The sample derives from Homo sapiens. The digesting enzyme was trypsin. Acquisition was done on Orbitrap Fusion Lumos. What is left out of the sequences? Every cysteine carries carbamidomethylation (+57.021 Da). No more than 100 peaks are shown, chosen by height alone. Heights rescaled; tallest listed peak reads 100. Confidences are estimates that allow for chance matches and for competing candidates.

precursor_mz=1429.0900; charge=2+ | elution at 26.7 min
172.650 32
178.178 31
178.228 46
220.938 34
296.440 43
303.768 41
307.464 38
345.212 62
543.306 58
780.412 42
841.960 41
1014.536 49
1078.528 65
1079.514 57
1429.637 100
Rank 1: GSGTEEANEDM[Oxidation]EEQQQPM[Oxidation]YQPTPTK, 60%
Measured neutral mass: 2856.165 Da
Peak labels: y3 345.212, y5 543.306, y9 1078.528